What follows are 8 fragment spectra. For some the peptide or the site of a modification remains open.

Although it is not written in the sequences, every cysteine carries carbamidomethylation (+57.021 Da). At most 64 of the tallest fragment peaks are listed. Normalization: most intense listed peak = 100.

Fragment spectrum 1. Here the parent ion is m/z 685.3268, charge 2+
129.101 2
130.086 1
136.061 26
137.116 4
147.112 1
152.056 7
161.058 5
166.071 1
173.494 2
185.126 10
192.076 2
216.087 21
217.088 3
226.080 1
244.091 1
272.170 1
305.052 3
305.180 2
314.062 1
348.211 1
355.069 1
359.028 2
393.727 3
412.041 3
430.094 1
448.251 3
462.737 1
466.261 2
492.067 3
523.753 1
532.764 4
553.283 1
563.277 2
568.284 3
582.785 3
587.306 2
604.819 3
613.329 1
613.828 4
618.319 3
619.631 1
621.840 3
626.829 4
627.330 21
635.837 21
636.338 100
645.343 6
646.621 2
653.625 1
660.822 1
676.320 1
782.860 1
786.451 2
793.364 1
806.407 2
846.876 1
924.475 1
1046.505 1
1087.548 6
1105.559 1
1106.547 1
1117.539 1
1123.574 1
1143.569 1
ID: K(+8)AAS(ph)LTEDR(+10)DR(+10)
Confidence: 95%
Fragment matches:
129.101 2 ?
130.086 1 ?
136.061 26 ?
137.116 4 ?
147.112 1 ?
152.056 7 ?
161.058 5 ?
166.071 1 ?
173.494 2 ?
185.126 10 y1
192.076 2 ?
216.087 21 ?
217.088 3 ?
226.080 1 ?
244.091 1 ?
272.170 1 ?
305.052 3 ?
305.180 2 ?
314.062 1 ?
348.211 1 b4-H3PO4
355.069 1 ?
359.028 2 ?
393.727 3 ?
412.041 3 ?
430.094 1 ?
448.251 3 y3-H2O
462.737 1 y7²⁺
466.261 2 y3
492.067 3 ?
523.753 1 ?
532.764 4 y9-H3PO4²⁺
553.283 1 ?
563.277 2 y4-H2O
568.284 3 y10-H3PO4²⁺
582.785 3 ?
587.306 2 ?
604.819 3 ?
613.329 1 ?
613.828 4 ?
618.319 3 ?
619.631 1 ?
621.840 3 ?
626.829 4 ?
627.330 21 ?
635.837 21 ?
636.338 100 parent-H3PO4²⁺
645.343 6 ?
646.621 2 ?
653.625 1 ?
660.822 1 ?
676.320 1 parent-H2O²⁺
782.860 1 ?
786.451 2 ?
793.364 1 y6-H2O
806.407 2 b8-H3PO4
846.876 1 ?
924.475 1 y7
1046.505 1 ?
1087.548 6 b10-H3PO4
1105.559 1 ?
1106.547 1 ?
1117.539 1 ?
1123.574 1 ?
1143.569 1 ?

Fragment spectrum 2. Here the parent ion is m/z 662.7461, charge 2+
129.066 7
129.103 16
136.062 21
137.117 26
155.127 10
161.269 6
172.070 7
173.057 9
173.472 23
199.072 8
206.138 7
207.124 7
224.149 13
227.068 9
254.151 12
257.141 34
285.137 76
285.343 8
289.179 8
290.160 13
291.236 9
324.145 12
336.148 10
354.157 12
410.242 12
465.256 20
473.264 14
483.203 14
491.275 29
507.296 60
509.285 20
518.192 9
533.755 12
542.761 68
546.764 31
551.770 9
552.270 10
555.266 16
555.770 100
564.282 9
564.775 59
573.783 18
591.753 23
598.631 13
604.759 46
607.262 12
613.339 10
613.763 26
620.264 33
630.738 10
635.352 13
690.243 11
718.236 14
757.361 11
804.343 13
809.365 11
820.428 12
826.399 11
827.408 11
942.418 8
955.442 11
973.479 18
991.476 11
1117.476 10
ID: HFS(ph)EHPSTS(ph)K(+8)
Confidence: 90%
Close rivals: HFS(ph)EHPS(ph)TSK(+8), probability 5%
Fragment matches (top candidate):
129.066 7 ?
129.103 16 ?
136.062 21 ?
137.117 26 y1-H2O
155.127 10 y1
161.269 6 ?
172.070 7 ?
173.057 9 ?
173.472 23 ?
199.072 8 ?
206.138 7 ?
207.124 7 ?
224.149 13 y2-H3PO4
227.068 9 ?
254.151 12 ?
257.141 34 a2
285.137 76 b2
285.343 8 ?
289.179 8 ?
290.160 13 ?
291.236 9 ?
324.145 12 ?
336.148 10 ?
354.157 12 b3-H3PO4
410.242 12 ?
465.256 20 ?
473.264 14 ?
483.203 14 b4-H3PO4
491.275 29 ?
507.296 60 ?
509.285 20 y5-H3PO4
518.192 9 ?
533.755 12 ?
542.761 68 ?
546.764 31 ?
551.770 9 ?
552.270 10 ?
555.266 16 ?
555.770 100 ?
564.282 9 ?
564.775 59 ?
573.783 18 ?
591.753 23 ?
598.631 13 ?
604.759 46 ?
607.262 12 y5
613.339 10 ?
613.763 26 parent-H3PO4²⁺
620.264 33 b5-H3PO4
630.738 10 ?
635.352 13 ?
690.243 11 a5
718.236 14 b5
757.361 11 ?
804.343 13 b7-H3PO4
809.365 11 ?
820.428 12 ?
826.399 11 ?
827.408 11 ?
942.418 8 y8-H3PO4
955.442 11 ?
973.479 18 ?
991.476 11 ?
1117.476 10 ?

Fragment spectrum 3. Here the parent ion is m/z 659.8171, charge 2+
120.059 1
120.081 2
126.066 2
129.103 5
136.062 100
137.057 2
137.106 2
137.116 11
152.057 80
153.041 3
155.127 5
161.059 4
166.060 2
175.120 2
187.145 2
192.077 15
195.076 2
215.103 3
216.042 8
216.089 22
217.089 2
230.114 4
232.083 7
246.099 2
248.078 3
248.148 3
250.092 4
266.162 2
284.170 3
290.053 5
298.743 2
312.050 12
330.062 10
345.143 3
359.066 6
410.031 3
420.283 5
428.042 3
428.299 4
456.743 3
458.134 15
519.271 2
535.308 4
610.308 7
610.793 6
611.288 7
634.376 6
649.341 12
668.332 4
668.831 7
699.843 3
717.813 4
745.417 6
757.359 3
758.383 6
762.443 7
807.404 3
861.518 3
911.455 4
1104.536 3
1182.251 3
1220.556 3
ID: none found

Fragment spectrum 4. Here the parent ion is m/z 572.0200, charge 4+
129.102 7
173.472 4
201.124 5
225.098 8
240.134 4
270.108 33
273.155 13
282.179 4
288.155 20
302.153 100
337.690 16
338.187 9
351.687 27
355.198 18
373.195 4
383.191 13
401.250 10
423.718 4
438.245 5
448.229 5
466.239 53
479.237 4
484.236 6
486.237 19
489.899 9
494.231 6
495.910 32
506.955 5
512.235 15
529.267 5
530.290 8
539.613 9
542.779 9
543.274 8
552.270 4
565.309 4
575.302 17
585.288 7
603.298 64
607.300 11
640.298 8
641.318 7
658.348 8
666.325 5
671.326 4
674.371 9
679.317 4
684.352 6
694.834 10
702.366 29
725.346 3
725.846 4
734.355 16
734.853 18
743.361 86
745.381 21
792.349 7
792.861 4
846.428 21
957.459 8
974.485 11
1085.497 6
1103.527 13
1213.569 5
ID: HSIQHVPGDIEQTSQEKGS(ph)K
Confidence: 99%
Fragment matches:
129.102 7 y1-H2O
173.472 4 ?
201.124 5 internal-SI
225.098 8 b2
240.134 4 ?
270.108 33 internal-PGD
273.155 13 y3-H3PO4
282.179 4 ?
288.155 20 ?
302.153 100 b5²⁺
337.690 16 ?
338.187 9 ?
351.687 27 b6²⁺
355.198 18 ?
373.195 4 y7-H3PO4²⁺
383.191 13 internal-PGDI
401.250 10 y4-H3PO4
423.718 4 y8-H3PO4²⁺
438.245 5 a4
448.229 5 b4-H2O
466.239 53 b4
479.237 4 ?
484.236 6 ?
486.237 19 b9²⁺
489.899 9 ?
494.231 6 ?
495.910 32 ?
506.955 5 ?
512.235 15 internal-PGDIE
529.267 5 ?
530.290 8 y5-H3PO4
539.613 9 ?
542.779 9 b10²⁺
543.274 8 b10²⁺ 13C
552.270 4 y10-H3PO4²⁺
565.309 4 ?
575.302 17 a5
585.288 7 b5-H2O
603.298 64 b5
607.300 11 b11²⁺
640.298 8 internal-PGDIEQ
641.318 7 ?
658.348 8 y6-H3PO4
666.325 5 y12-H3PO4²⁺
671.326 4 b12²⁺
674.371 9 a6
679.317 4 ?
684.352 6 b6-H2O
694.834 10 y13-H3PO4²⁺
702.366 29 b6
725.346 3 ?
725.846 4 ?
734.355 16 ?
734.853 18 ?
743.361 86 y14-H3PO4²⁺
745.381 21 y7-H3PO4
792.349 7 y14²⁺
792.861 4 y14²⁺ 13C
846.428 21 y8-H3PO4
957.459 8 ?
974.485 11 y9-H3PO4
1085.497 6 ?
1103.527 13 y10-H3PO4
1213.569 5 ?

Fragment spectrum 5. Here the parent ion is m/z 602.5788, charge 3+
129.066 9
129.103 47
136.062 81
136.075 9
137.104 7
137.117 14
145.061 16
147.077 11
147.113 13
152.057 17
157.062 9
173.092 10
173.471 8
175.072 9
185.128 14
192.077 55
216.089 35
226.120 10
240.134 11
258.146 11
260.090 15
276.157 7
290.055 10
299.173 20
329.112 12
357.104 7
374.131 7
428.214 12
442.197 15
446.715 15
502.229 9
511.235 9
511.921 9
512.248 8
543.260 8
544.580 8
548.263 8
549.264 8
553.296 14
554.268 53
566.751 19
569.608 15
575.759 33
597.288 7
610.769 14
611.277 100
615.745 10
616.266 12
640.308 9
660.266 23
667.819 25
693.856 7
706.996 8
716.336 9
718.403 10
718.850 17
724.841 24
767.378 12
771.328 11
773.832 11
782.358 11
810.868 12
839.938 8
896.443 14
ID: SGDNLAEENS(ph)R(+10)DENR(+10)
Confidence: 99%
Fragment matches:
129.066 9 ?
129.103 47 ?
136.062 81 ?
136.075 9 ?
137.104 7 ?
137.117 14 ?
145.061 16 b2
147.077 11 ?
147.113 13 ?
152.057 17 ?
157.062 9 ?
173.092 10 ?
173.471 8 ?
175.072 9 ?
185.128 14 y1
192.077 55 ?
216.089 35 ?
226.120 10 ?
240.134 11 ?
258.146 11 ?
260.090 15 b3
276.157 7 ?
290.055 10 ?
299.173 20 y2
329.112 12 ?
357.104 7 b4-NH3
374.131 7 b4
428.214 12 y3
442.197 15 ?
446.715 15 y7-H3PO4²⁺
502.229 9 ?
511.235 9 y8-H3PO4²⁺
511.921 9 ?
512.248 8 ?
543.260 8 ?
544.580 8 ?
548.263 8 ?
549.264 8 ?
553.296 14 ?
554.268 53 ?
566.751 19 ?
569.608 15 ?
575.759 33 y9-H3PO4²⁺
597.288 7 ?
610.769 14 ?
611.277 100 y10-H3PO4²⁺
615.745 10 y9-H2O²⁺
616.266 12 ?
640.308 9 ?
660.266 23 y10²⁺
667.819 25 y11-H3PO4²⁺
693.856 7 ?
706.996 8 ?
716.336 9 ?
718.403 10 ?
718.850 17 ?
724.841 24 y12-H3PO4²⁺
767.378 12 ?
771.328 11 ?
773.832 11 y12²⁺
782.358 11 y13-H3PO4²⁺
810.868 12 y14-H3PO4²⁺
839.938 8 ?
896.443 14 ?

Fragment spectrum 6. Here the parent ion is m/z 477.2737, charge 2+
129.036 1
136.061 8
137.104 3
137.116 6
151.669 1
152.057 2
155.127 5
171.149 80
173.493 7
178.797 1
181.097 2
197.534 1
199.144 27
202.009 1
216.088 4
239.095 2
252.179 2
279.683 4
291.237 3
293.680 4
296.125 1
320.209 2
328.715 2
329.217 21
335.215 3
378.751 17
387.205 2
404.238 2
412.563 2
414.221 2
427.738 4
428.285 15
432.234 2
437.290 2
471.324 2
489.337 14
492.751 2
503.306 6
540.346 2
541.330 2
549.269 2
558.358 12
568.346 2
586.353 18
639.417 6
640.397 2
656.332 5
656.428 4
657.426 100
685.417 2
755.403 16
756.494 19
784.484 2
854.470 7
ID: VVVS(ph)PTK(+8)K(+8)
Confidence: 99%
Fragment matches:
129.036 1 ?
136.061 8 ?
137.104 3 ?
137.116 6 y1-H2O
151.669 1 ?
152.057 2 ?
155.127 5 y1
171.149 80 a2
173.493 7 ?
178.797 1 ?
181.097 2 ?
197.534 1 ?
199.144 27 b2
202.009 1 ?
216.088 4 ?
239.095 2 ?
252.179 2 ?
279.683 4 y5-H3PO4²⁺
291.237 3 y2
293.680 4 ?
296.125 1 ?
320.209 2 ?
328.715 2 ?
329.217 21 y6-H3PO4²⁺
335.215 3 internal-PTK(+8)
378.751 17 y7-H3PO4²⁺
387.205 2 ?
404.238 2 ?
412.563 2 ?
414.221 2 ?
427.738 4 y7²⁺
428.285 15 parent-H3PO4²⁺
432.234 2 ?
437.290 2 ?
471.324 2 y4-H2O
489.337 14 y4
492.751 2 ?
503.306 6 ?
540.346 2 ?
541.330 2 ?
549.269 2 ?
558.358 12 y5-H3PO4
568.346 2 ?
586.353 18 ?
639.417 6 ?
640.397 2 ?
656.332 5 y5
656.428 4 ?
657.426 100 y6-H3PO4
685.417 2 ?
755.403 16 y6
756.494 19 y7-H3PO4
784.484 2 ?
854.470 7 y7

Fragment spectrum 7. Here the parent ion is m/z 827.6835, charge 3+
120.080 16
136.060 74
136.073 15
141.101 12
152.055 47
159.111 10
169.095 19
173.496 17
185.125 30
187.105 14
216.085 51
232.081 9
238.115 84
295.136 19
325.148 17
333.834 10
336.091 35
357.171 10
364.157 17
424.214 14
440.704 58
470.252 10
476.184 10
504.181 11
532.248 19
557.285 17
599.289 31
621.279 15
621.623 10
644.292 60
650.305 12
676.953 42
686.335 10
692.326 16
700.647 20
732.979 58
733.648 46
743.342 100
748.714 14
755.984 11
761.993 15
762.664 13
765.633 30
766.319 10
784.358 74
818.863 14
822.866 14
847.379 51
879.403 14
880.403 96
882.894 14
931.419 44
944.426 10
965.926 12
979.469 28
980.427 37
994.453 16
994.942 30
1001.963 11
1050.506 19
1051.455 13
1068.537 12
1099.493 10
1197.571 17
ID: VSPAS(ph)PAGS(ph)PSADFAVHGESLGDR(+10)
Confidence: 70%
Close rivals: VS(ph)PASPAGS(ph)PSADFAVHGESLGDR(+10), probability 30%
Fragment matches (top candidate):
120.080 16 Imm-F
136.060 74 ?
136.073 15 ?
141.101 12 ?
152.055 47 ?
159.111 10 a2
169.095 19 b2-H2O
173.496 17 ?
185.125 30 y1
187.105 14 b2
216.085 51 ?
232.081 9 ?
238.115 84 ?
295.136 19 ?
325.148 17 ?
333.834 10 ?
336.091 35 internal-PAS(ph)
357.171 10 y3
364.157 17 ?
424.214 14 b5-H3PO4
440.704 58 y8²⁺
470.252 10 y4
476.184 10 ?
504.181 11 b5-H2O
532.248 19 ?
557.285 17 y5
599.289 31 y11²⁺
621.279 15 ?
621.623 10 ?
644.292 60 ?
650.305 12 ?
676.953 42 ?
686.335 10 ?
692.326 16 y13²⁺
700.647 20 ?
732.979 58 ?
733.648 46 ?
743.342 100 y7
748.714 14 ?
755.984 11 ?
761.993 15 ?
762.664 13 ?
765.633 30 y22³⁺
766.319 10 ?
784.358 74 y15²⁺
818.863 14 y16-H3PO4²⁺
822.866 14 ?
847.379 51 y17-H3PO4²⁺
879.403 14 ?
880.403 96 y8
882.894 14 y18-H3PO4²⁺
931.419 44 y19-H3PO4²⁺
944.426 10 ?
965.926 12 ?
979.469 28 y9
980.427 37 ?
994.453 16 ?
994.942 30 ?
1001.963 11 ?
1050.506 19 y10
1051.455 13 ?
1068.537 12 ?
1099.493 10 ?
1197.571 17 y11

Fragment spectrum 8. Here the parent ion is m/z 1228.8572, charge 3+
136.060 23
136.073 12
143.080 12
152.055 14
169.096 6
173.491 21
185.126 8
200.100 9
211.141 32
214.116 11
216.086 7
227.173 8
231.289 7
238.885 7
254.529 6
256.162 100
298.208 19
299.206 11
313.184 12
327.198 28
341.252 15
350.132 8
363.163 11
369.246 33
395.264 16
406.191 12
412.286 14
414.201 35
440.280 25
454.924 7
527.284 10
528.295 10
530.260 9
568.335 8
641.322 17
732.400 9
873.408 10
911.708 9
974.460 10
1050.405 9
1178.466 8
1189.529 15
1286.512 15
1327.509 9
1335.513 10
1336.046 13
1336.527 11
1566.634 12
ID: unknown

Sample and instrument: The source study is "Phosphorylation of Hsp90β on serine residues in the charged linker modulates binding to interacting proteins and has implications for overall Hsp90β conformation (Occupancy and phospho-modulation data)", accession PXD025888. The sample was taken from Homo sapiens. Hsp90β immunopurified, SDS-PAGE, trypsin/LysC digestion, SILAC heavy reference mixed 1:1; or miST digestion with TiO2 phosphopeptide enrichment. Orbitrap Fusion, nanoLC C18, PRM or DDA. What were the spectra measured on? Orbitrap Fusion.